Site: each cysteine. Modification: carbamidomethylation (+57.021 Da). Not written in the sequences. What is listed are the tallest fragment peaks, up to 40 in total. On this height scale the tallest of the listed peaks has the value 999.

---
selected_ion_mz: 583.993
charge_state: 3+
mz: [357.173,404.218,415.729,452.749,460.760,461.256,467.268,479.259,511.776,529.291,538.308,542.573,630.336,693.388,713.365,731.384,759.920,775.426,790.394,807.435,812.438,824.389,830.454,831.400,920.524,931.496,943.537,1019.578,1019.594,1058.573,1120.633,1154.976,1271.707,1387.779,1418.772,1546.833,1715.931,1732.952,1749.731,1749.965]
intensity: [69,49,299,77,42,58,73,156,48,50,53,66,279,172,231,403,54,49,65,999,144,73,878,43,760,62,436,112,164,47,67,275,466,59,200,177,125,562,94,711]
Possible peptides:
#1 RVPGGYTVINK[+86.0368]FQGK - 0.90
Formula: C80H128N22O22; Calculated mass: 1748.9574 Da; Share of listed intensity explained: 78%; Backbone bonds with an ion: 9 of 14; Source protein: Homogentisate 1,2-dioxygenase (Hgd, O09173); Protein's organism: Mus musculus; Observed mass: 1748.957 Da
Peak assignments: {"404.218": "y6++", "415.729": "b8++", "460.760": "y7++", "467.268": "b5", "479.259": "y4", "529.291": "b10++", "630.336": "b6", "693.388": "y5", "713.365": "b7-H2O", "731.384": "b7", "790.394": "y6-NH3", "807.435": "y6", "812.438": "b8-H2O", "830.454": "b8", "920.524": "y7", "943.537": "b9", "1019.594": "y8", "1120.633": "y9", "1271.707": "b11", "1418.772": "b12", "1546.833": "b13", "1749.965": "parent"}

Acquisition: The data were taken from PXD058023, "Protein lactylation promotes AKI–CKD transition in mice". Biological source: Mus musculus. The protease used was trypsin. Data acquired on timsTOF Pro. Multiply charged fragments may be listed at their singly charged m/z, since the data were charge-deconvoluted.